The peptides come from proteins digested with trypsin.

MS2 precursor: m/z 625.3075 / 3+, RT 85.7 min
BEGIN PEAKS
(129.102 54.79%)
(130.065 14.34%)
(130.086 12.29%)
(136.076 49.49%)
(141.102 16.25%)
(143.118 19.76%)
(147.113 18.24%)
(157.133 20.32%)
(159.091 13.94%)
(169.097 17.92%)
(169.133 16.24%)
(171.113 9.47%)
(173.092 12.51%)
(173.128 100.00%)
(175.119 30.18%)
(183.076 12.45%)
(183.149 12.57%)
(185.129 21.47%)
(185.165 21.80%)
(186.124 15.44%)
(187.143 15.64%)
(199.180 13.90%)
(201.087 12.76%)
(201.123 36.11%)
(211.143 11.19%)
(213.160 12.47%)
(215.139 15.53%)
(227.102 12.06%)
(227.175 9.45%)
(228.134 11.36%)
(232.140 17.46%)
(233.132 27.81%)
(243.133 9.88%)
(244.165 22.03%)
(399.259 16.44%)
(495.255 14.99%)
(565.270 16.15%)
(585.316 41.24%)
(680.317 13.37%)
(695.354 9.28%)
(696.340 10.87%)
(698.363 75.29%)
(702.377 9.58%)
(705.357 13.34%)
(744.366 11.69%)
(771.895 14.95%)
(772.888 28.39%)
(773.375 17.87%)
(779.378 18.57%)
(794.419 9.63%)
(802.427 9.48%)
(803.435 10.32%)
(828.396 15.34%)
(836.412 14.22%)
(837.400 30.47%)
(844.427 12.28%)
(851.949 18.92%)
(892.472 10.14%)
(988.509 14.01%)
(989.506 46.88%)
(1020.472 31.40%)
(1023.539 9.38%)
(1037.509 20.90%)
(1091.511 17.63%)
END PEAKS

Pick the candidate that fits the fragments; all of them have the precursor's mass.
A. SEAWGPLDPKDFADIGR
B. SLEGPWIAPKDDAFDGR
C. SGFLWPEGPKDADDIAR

Option B. A count of matched b and y ions gives 2 for A, 8 for B and 1 for C.

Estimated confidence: 0.99
Explained peaks:
* 159.091 = imm W
* 173.128 = a2
* 175.119 = y1
* 201.123 = b2
* 232.140 = y2
* 565.270 = y5
* 744.366 = y13 2+
* 828.396 = y15-H2O 2+
* 837.400 = y15 2+
* 1020.472 = y9
* 1091.511 = y10